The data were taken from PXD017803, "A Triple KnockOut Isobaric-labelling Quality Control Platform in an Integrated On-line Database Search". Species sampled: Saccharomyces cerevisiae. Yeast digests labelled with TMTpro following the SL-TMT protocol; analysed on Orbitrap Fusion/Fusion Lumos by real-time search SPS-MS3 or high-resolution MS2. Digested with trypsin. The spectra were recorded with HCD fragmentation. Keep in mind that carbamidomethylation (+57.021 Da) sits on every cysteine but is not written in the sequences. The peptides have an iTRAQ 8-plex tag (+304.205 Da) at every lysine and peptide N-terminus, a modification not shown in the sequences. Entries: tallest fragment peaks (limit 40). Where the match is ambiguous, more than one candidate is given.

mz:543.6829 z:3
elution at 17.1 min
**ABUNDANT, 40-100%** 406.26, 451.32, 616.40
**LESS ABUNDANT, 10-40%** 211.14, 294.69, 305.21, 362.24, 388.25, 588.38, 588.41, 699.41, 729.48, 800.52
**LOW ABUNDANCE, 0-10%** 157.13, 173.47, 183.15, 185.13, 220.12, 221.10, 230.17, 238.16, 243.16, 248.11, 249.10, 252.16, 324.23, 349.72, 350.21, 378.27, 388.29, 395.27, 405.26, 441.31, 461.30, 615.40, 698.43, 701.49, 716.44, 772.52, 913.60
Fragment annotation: {"y1 +K": 451.32, "y2 +H": 588.38, "y2++": 294.69, "y3 +Q": 716.44, "b1 +T": 406.26, "b3 +PL": 616.40, "b4 +L": 729.48, "b5 +A": 800.52, "b6 +I": 913.60, "y3-H2O": 698.43, "y3-NH3": 699.41, "y3-NH3++": 350.21, "a1": 378.27, "a3": 588.41, "a4": 701.49, "a5": 772.52, "internal-LA-CO": 157.13, "internal-PL-CO": 183.15, "internal-LA": 185.13, "internal-PL": 211.14, "internal-PLL": 324.23, "internal-PLLA": 395.27, "whole tag": 305.21}
Hits:
* TPLLAIQHK (prob. 0.99)
Mods: only the fixed ones; Formula: C61[13C]14H129N19[15N]2O18; Precursor mass error: +2.1 ppm; Cleavages seen: 7 of 8; Species: Saccharomyces cerevisiae; Residues whose order the peaks leave open: P2-L3